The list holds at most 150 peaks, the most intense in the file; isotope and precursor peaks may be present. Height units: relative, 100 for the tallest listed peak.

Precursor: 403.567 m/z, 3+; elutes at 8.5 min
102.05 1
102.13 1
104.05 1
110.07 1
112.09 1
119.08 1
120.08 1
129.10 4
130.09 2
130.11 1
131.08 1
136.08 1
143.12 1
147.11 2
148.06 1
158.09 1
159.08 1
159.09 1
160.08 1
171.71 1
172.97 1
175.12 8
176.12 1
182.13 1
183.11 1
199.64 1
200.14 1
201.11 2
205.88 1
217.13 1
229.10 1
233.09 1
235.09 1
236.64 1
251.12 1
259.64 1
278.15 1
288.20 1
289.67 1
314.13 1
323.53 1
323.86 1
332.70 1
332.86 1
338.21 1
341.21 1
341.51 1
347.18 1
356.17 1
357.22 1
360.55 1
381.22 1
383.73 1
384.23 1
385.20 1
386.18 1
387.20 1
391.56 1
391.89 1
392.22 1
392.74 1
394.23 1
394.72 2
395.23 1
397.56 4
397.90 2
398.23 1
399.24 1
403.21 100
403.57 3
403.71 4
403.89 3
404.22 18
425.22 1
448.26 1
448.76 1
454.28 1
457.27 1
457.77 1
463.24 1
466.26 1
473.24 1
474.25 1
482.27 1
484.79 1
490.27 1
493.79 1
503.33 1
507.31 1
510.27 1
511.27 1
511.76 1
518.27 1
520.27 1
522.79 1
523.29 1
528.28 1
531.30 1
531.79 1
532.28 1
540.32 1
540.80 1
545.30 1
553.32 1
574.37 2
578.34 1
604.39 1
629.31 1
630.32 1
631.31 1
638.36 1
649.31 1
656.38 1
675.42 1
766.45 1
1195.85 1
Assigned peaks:
a1: 102.05
Imm-M: 104.05
Imm-R-NH3: 112.09
Imm-F: 120.08
y1-H2O: 129.10
y1-NH3: 130.09
y1-H2O 13C: 130.11
y1: 147.11
y2: 278.15
y5-NH3^2+: 332.70
y5^2+: 341.21
y8^3+: 360.55
b3-H2O: 381.22
b6-H2O^2+: 383.73
b6-NH3^2+: 384.23
b6^2+: 392.74
prec-H2O^3+: 397.56
prec-H2O^3+ 13C: 397.90
prec-H2O^3+ 13C2: 398.23
b3: 399.24
prec^3+: 403.57
y3: 425.22
b7-H2O^2+: 457.27
b7-H2O^2+ 13C: 457.77
b7^2+: 466.26
b4-H2O: 510.27
b8-H2O^2+: 522.79
b8-H2O^2+ 13C: 523.29
b4: 528.28
b8^2+: 531.79
y8^2+: 540.32
y4: 553.32
b5-H2O: 638.36
b5: 656.38
b6-H2O: 766.45
Possible sequences:
  ELREKKFMK, near certain, 99%
Modified residues: none
Theoretical neutral mass: 1207.6747 Da
Matched intensity: 16%
Cleavages seen: 7 of 8
Protein match: Large ribosomal subunit protein uL14 (rplN, B2UMS9)
Protein's organism: Akkermansia muciniphila
Order not shown by the fragments: L2-R3

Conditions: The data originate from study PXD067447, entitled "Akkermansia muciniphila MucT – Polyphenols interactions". Sample species: Akkermansia muciniphila ATCC BAA-835. The sample: strain: MucT (ATCC BAA-835); material: cells; medium: basal medium; treatment: vehicle control; time: 12 h. Peptides were generated by digestion with trypsin. Instrument = Orbitrap Exploris 480; fragmentation = HCD.